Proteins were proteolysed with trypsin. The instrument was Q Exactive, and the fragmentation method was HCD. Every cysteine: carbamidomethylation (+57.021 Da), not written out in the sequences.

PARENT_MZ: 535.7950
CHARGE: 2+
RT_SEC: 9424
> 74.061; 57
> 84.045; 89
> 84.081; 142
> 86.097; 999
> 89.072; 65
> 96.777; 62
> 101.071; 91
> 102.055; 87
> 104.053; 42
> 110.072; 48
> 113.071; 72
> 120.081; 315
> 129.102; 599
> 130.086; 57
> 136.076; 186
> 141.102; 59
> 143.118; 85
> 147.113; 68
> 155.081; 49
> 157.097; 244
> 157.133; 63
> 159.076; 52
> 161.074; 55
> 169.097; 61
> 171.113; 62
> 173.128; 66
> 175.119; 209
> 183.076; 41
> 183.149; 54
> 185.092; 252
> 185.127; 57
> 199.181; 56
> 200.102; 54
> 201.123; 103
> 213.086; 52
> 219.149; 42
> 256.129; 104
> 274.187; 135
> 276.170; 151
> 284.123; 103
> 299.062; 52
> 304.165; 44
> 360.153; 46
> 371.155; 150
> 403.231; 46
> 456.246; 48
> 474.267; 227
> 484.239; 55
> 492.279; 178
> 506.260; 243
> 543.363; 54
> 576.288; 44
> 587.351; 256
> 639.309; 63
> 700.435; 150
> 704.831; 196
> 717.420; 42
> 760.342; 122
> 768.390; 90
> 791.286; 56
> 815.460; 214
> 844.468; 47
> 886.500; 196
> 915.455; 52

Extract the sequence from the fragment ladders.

The precursor at m/z 535.7950 with charge 2+ has a neutral mass of 1069.575 Da.

Stepping through the y ions from the C-terminus, beginning from water plus a proton (19.018):
y1 175.119: +156.101 = R
y2 274.187: +99.068 = V
y3 403.231: +129.044 = E
y4 474.267: +71.036 = A
y5 587.351: +113.084 = L/I
y6 700.435: +113.084 = L/I
y7 815.460: +115.025 = D
y8 886.500: +71.040 = A
From the last y ion to the intact peptide (MH+): 184.08 = a gap that could be P + S

Stepping through the b ions from the N-terminus, beginning from a proton (1.007):
b2 185.092: +184.085 = a gap that could be P + S
b3 256.129: +71.037 = A
b4 371.155: +115.026 = D
b5 484.239: +113.084 = L/I

These steps get as far as <184.085>ADLLAEVR, leaving the gaps open. Read L as L or I.

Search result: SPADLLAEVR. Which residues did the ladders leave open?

- SP: calculated 184.085, observed 184.085
The peptide's calculated mass is 1069.577 Da.

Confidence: firm, 99%
Fragment annotation:
Imm-E-H2O: 84.05
Imm-L/I: 86.10
Imm-E: 102.06
internal PA-CO: 141.10
a2: 157.10
internal LA-CO: 157.13
internal PA: 169.10
y1: 175.12
b2: 185.09
internal LA: 185.13
b3: 256.13
y2: 274.19
internal PAD: 284.12
b4: 371.16
y3: 403.23
a5: 456.25
y4: 474.27
b5: 484.24
y9++: 492.28
y5: 587.35
y6: 700.44
y7: 815.46
y8: 886.50